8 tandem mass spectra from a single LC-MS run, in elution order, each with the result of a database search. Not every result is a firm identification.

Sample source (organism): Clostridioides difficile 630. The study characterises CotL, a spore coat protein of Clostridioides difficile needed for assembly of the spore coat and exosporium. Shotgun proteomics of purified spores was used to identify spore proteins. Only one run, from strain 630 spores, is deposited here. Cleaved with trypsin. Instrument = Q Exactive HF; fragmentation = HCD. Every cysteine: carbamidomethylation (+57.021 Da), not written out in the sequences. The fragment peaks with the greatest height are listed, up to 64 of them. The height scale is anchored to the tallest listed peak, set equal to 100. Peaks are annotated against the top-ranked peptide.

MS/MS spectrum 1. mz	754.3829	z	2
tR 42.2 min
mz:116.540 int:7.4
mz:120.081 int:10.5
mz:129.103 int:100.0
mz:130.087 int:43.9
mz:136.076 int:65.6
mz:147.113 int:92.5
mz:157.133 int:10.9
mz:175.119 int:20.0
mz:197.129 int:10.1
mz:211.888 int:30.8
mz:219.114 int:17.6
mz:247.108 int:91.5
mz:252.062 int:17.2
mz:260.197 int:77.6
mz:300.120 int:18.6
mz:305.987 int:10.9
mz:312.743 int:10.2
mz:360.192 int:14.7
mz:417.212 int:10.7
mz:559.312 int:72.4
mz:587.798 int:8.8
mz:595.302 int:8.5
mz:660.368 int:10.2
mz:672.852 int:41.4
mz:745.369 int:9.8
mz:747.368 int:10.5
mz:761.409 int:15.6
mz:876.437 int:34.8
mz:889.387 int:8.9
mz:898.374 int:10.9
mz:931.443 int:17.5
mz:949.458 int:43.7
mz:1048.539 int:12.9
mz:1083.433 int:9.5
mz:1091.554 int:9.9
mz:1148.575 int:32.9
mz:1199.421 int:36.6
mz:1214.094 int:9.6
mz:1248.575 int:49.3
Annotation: 147.113 = y1, 260.197 = y2, 559.312 = y5, 660.368 = y6, 761.409 = y7, 876.437 = y8, 1091.554 = y10, 1148.575 = y11, 247.108 = b2, 360.192 = b3, 417.212 = b4, 747.368 = b7, 949.458 = b9, 1248.575 = b12, 129.103 = y1-H2O, 130.087 = y1-NH3, 931.443 = b9-H2O, 219.114 = a2, 745.369 = prec-H2O^2+, 300.120 = PSD internal, 136.076 = imm(Y)
Top hit: (+26)-YGLGSKDTTPSDIK
Confidence in the match: fair

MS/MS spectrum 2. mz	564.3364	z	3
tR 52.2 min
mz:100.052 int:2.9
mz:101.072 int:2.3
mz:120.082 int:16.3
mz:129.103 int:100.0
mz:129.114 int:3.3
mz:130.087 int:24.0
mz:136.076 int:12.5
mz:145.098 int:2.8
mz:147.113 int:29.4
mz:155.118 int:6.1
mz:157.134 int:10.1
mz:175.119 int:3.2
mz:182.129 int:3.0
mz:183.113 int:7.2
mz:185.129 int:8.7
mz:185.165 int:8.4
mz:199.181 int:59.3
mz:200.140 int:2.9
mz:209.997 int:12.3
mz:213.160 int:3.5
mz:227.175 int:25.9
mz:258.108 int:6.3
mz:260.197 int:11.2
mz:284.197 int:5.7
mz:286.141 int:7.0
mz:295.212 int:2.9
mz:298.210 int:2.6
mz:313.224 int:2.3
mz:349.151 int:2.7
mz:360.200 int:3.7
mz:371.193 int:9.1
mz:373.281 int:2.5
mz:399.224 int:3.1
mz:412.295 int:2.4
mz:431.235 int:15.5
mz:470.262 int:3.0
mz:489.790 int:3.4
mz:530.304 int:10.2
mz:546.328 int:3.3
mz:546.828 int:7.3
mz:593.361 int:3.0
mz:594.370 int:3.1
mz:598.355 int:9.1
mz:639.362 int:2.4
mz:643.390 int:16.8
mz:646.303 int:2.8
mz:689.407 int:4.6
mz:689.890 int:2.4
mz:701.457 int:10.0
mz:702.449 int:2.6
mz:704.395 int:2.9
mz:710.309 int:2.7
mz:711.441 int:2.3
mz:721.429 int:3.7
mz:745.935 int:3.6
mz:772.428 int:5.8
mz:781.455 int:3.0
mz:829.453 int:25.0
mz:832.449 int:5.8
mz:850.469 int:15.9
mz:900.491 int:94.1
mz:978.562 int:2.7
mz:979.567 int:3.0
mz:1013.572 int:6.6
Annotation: 147.113 = y1, 260.197 = y2, 373.281 = y3, 593.361 = y5, 721.429 = y6, 850.469 = y7, 978.562 = y8, 489.790 = y8^2+, 546.328 = y9^2+, 639.362 = y11^2+, 200.140 = b2, 313.224 = b3, 412.295 = b4, 598.355 = b6, 711.441 = b7, 129.103 = y1-H2O, 130.087 = y1-NH3, 704.395 = y6-NH3, 832.449 = y7-H2O, 182.129 = b2-H2O, 183.113 = b2-NH3, 295.212 = b3-H2O, 284.197 = AIV internal, 286.141 = VAD internal, 349.151 = QGY internal, 399.224 = IVAD internal, 101.072 = imm(Q), 136.076 = imm(Y), 546.828 = y9^2+ M+1, 594.370 = y5 M+1, 979.567 = y8 M+1
Top hit: KAIVADLKEQGYLIK picked at isotope +2
Confidence in the match: firm

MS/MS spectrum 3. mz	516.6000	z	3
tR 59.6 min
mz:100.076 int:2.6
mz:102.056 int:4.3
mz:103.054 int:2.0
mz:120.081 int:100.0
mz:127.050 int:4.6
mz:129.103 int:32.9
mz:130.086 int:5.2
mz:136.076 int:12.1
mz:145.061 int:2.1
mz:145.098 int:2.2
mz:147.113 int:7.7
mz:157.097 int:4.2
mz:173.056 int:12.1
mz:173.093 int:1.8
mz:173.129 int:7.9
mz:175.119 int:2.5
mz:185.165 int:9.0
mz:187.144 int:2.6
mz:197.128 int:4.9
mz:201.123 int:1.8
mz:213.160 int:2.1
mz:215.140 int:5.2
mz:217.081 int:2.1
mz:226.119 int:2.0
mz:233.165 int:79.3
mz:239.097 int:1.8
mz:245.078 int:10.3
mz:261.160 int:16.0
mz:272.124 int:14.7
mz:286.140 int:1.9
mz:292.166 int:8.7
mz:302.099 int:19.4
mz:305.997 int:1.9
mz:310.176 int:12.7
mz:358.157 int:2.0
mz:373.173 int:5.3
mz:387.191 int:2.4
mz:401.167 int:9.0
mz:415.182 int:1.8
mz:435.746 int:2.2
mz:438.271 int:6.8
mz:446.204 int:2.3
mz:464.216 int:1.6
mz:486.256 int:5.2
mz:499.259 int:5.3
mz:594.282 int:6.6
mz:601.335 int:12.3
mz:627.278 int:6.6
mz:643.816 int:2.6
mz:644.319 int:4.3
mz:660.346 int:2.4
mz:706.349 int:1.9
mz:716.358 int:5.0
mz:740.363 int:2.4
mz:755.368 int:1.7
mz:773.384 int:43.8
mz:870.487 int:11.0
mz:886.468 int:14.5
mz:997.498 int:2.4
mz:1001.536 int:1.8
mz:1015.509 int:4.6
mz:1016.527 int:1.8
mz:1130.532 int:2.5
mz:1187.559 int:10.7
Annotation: 147.113 = y1, 310.176 = y2, 438.271 = y3, 601.335 = y4, 716.358 = y5, 773.384 = y6, 387.191 = y6^2+, 886.468 = y7, 1015.509 = y8, 1130.532 = y9, 1187.559 = y10, 594.282 = y10^2+, 643.816 = y11^2+, 261.160 = b2, 129.103 = y1-H2O, 130.086 = y1-NH3, 292.166 = y2-H2O, 755.368 = y6-H2O, 997.498 = y8-H2O, 233.165 = a2, 145.061 = GD-CO internal, 157.097 = VG internal, 173.056 = GD internal, 185.165 = IV-CO internal, 213.160 = IV internal, 217.081 = DE-CO internal, 245.078 = DE internal, 272.124 = VGD internal, 286.140 = IGD internal, 302.099 = GDE internal, 401.167 = VGDE internal, 415.182 = GDEI internal, 464.216 = GDYK internal, 102.056 = imm(E), 120.081 = imm(F), 136.076 = imm(Y), 644.319 = y11^2+ M+1
Top hit: FIVGDEIGDYKYK picked at isotope +1
Confidence in the match: firm

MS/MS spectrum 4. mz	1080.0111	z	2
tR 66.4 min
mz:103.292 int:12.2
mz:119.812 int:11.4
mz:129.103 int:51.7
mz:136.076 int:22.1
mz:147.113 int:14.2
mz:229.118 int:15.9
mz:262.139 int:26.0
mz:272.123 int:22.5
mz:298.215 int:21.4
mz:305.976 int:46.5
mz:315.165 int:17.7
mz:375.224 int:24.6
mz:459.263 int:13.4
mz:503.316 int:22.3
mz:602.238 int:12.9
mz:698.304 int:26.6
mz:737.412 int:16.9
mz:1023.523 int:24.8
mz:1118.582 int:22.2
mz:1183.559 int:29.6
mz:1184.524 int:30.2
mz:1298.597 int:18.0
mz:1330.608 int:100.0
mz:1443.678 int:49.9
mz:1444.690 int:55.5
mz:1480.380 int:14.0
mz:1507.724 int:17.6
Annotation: 147.113 = y1, 262.139 = y2, 375.224 = y3, 503.316 = y4, 737.412 = y6, 1023.523 = y9, 1183.559 = y10, 1330.608 = y11, 1443.678 = y12, 272.123 = b3, 602.238 = b6, 129.103 = y1-H2O, 698.304 = b7-NH3, 229.118 = VE internal, 315.165 = NSL internal, 136.076 = imm(Y), 1444.690 = y12 M+1
Top hit: GDVENSLLFCGNDAYKIDK picked at isotope +1
Confidence in the match: firm

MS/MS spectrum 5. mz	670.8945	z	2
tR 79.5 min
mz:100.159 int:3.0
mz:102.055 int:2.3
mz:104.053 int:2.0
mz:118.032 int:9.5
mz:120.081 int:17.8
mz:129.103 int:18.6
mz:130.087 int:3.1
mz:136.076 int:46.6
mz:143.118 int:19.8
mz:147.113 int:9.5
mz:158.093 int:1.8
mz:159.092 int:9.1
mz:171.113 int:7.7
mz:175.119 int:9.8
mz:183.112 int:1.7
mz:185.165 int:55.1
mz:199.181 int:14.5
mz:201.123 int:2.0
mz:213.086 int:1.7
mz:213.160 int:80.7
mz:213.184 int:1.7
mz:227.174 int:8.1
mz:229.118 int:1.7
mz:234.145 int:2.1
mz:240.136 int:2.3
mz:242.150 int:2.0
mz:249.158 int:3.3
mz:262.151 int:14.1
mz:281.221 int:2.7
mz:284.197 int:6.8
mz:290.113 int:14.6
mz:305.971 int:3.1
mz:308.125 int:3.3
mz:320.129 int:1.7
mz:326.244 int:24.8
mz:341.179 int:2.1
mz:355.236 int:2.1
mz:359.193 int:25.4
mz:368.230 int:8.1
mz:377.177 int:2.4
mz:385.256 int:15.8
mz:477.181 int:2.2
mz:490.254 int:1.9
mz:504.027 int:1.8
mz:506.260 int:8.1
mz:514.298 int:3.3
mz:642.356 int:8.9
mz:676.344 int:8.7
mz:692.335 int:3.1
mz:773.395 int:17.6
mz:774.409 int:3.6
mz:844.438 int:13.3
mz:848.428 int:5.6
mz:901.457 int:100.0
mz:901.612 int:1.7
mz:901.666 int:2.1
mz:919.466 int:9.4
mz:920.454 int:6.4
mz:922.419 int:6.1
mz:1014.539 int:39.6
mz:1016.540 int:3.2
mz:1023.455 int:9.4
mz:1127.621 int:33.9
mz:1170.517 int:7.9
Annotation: 175.119 = y1, 385.256 = y3, 514.298 = y4, 642.356 = y5, 773.395 = y6, 844.438 = y7, 901.457 = y8, 1014.539 = y9, 1127.621 = y10, 213.160 = b2, 326.244 = b3, 158.093 = y1-NH3, 368.230 = y3-NH3, 185.165 = a2, 143.118 = LG-CO internal, 171.113 = LG internal, 199.181 = LL-CO internal, 227.174 = LL internal, 242.150 = LGA internal, 284.197 = LLG internal, 355.236 = LLGA internal, 102.055 = imm(E), 104.053 = imm(M)
Top hit: IVLLGAMQEPIR picked at isotope +1
Confidence in the match: firm

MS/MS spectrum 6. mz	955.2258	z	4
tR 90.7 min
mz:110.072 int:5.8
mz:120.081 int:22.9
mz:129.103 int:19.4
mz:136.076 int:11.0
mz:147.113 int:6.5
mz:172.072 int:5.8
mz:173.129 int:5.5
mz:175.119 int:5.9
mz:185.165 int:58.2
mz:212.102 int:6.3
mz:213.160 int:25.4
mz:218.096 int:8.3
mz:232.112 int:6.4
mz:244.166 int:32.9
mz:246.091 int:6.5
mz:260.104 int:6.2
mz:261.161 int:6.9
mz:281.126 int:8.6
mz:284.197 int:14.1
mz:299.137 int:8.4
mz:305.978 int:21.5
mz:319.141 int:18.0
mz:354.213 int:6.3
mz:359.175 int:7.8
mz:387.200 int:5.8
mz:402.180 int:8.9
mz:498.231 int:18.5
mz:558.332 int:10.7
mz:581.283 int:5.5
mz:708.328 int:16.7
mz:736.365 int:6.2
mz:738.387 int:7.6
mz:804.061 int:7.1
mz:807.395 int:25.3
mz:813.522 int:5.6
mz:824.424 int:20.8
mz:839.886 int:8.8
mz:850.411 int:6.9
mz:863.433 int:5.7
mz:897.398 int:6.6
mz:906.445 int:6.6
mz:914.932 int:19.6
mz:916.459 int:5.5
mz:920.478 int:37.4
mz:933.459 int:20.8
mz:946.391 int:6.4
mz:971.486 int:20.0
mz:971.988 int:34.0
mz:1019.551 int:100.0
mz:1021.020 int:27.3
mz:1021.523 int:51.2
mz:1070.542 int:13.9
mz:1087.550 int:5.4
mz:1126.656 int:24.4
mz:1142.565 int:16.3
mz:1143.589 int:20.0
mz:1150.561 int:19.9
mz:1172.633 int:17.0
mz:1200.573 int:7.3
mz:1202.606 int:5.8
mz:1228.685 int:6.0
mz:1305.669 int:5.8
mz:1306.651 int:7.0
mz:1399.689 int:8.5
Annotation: 147.113 = y1, 244.166 = y2, 558.332 = y5, 824.424 = y7, 850.411 = y14^2+, 914.932 = y15^2+, 971.486 = y16^2+, 1021.020 = y17^2+, 1070.542 = y18^2+, 1150.561 = y19^2+, 213.160 = b2, 284.197 = b3, 920.478 = b8, 1019.551 = b9, 129.103 = y1-H2O, 354.213 = y3-H2O, 807.395 = y7-NH3, 1305.669 = y11-H2O, 1306.651 = y11-NH3, 185.165 = a2, 212.102 = PGG internal, 232.112 = CV-CO internal, 260.104 = CV internal, 299.137 = PGGS internal, 359.175 = CVV internal, 498.231 = PGGSAQ internal, 110.072 = imm(H), 120.081 = imm(F), 971.988 = y16^2+ M+1, 1021.523 = y17^2+ M+1
Top hit: VIAIEQHEVPGGSAQCVVIENDFKEELHESVQPK picked at isotope +2
Confidence in the match: tentative
Other candidates: VIAIEQHEVPGGSAQ(deam)CVVIENDFKEELHESVQPK picked at isotope +1 [tentative]

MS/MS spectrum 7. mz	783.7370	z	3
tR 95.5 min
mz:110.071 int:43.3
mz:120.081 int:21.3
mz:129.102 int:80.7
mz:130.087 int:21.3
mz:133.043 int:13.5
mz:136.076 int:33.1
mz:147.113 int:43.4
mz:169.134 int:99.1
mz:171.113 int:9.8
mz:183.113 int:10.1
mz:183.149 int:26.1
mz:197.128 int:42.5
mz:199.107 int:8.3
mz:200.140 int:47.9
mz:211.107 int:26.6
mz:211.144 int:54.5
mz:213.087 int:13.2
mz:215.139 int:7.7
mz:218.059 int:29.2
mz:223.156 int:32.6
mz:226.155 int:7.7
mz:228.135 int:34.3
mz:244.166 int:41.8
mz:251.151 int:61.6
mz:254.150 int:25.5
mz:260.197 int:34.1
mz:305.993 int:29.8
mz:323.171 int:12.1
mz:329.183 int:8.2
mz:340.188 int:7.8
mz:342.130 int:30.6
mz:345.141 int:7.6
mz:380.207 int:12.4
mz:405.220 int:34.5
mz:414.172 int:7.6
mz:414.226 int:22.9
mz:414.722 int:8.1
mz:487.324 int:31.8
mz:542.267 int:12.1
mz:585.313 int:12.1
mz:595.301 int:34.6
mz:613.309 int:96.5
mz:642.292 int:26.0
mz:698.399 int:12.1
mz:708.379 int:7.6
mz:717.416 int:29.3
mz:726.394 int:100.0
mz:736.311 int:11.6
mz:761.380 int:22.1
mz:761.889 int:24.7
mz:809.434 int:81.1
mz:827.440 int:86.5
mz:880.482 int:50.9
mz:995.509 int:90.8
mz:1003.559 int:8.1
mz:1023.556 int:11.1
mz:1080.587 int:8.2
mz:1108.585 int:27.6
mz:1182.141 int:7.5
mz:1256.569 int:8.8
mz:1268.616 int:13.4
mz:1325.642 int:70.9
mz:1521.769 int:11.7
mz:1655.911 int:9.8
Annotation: 147.113 = y1, 260.197 = y2, 487.324 = y4, 244.166 = y4^2+, 717.416 = y6, 880.482 = y7, 995.509 = y8, 1108.585 = y9, 1268.616 = y10, 1325.642 = y11, 1521.769 = y13, 761.380 = y13^2+, 251.151 = b2, 542.267 = b5, 613.309 = b6, 726.394 = b7, 827.440 = b8, 414.226 = b8^2+, 1023.556 = b10, 1080.587 = b11, 129.102 = y1-H2O, 130.087 = y1-NH3, 380.207 = b3-H2O, 595.301 = b6-H2O, 708.379 = b7-H2O, 809.434 = b8-H2O, 405.220 = b8-H2O^2+, 223.156 = a2, 585.313 = a6, 698.399 = a7, 169.134 = PV-CO internal, 171.113 = TP-CO internal, 197.128 = PV internal, 199.107 = TP internal, 200.140 = NI-CO internal, 215.139 = IT internal, 218.059 = GC internal, 228.135 = NI internal, 254.150 = PVG internal, 329.183 = GSAI internal, 345.141 = TEN internal, 642.292 = PVGCLD internal, 110.071 = imm(H), 120.081 = imm(F), 133.043 = imm(C(cam)), 136.076 = imm(Y)
Top hit: HLFGSAITPVGCLDYTENILK picked at isotope +1
Confidence in the match: firm

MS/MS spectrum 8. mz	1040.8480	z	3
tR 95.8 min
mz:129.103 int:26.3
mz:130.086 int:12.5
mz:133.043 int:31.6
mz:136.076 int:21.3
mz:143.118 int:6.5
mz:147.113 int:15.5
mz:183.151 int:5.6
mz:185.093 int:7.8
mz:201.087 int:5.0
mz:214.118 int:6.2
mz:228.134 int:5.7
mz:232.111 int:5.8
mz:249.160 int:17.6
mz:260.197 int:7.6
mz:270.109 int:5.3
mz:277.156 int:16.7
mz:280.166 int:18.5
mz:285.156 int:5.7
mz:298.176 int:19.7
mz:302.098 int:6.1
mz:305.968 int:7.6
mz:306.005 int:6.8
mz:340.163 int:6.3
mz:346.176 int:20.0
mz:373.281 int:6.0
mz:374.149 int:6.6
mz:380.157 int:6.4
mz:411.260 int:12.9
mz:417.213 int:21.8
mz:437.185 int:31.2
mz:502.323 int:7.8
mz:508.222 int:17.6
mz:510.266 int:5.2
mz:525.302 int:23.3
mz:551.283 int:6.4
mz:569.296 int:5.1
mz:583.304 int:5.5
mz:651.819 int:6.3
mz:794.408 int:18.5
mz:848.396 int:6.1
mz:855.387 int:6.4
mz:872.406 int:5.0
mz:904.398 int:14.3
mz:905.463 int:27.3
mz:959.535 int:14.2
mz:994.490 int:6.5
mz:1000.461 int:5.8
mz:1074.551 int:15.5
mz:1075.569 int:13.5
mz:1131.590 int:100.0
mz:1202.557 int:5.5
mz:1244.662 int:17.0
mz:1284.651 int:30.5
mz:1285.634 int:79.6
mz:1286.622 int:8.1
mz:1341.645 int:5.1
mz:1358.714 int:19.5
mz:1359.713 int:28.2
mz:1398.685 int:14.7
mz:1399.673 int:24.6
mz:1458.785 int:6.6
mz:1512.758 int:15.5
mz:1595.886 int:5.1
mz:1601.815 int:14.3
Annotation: 147.113 = y1, 260.197 = y2, 373.281 = y3, 502.323 = y4, 959.535 = y8, 1131.590 = y10, 1244.662 = y11, 1358.714 = y12, 277.156 = b2, 437.185 = b3, 508.222 = b4, 904.398 = b9, 1202.557 = b12, 129.103 = y1-H2O, 130.086 = y1-NH3, 1000.461 = b10-NH3, 249.160 = a2, 285.156 = ANV internal, 340.163 = APGN internal, 374.149 = CVN internal, 510.266 = PGNAGI internal, 133.043 = imm(C(cam)), 136.076 = imm(Y), 1359.713 = y12 M+1
Top hit: IYCAPGNAGIANVAECVNIGDTNIEELLK picked at isotope +2
Confidence in the match: good